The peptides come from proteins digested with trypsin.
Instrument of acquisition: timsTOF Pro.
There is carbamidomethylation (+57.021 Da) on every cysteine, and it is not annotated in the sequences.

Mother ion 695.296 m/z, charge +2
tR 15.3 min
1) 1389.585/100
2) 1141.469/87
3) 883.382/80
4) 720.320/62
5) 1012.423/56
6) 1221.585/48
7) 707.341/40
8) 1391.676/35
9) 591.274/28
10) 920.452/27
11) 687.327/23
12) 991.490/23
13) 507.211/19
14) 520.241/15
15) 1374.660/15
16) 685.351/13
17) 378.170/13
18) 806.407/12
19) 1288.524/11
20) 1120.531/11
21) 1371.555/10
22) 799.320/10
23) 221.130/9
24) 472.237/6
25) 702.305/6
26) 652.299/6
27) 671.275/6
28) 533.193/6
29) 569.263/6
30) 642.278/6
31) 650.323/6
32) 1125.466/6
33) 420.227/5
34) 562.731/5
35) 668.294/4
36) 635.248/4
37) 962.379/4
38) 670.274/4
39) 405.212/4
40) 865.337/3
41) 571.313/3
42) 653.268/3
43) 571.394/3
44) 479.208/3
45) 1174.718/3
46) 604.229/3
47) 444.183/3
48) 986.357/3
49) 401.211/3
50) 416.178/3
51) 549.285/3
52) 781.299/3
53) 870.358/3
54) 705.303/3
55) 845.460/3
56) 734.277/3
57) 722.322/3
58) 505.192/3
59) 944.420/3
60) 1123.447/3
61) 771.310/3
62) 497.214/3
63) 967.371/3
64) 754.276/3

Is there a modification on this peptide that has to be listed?
No.

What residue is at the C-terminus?
Arginine (R)

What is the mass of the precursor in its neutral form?
Mass (neutral) 1388.577 Da, computed as (m/z − 1.00728) × 2.

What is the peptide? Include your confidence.
TFEEYEADTER
Certainty: almost certain, 99%

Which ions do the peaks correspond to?
  405.212 y(3) +TER
  520.241 y(4) +D
  591.274 y(5) +A
  720.320 y(6) +E
  883.382 y(7) +Y
  1012.423 y(8) +E
  1141.469 y(9) +E
  1288.524 y(10) +F
  378.170 b(3) +TFE
  507.211 b(4) +E
  670.274 b(5) +Y
  799.320 b(6) +E
  870.358 b(7) +A
  702.305 y(6)-H2O
  1123.447 y(9)-H2O
  562.731 y(9)-NH3²⁺
  781.299 b(6)-H2O
  967.371 b(8)-H2O
  221.130 a(2)
  642.278 a(5)
  1389.585 precursor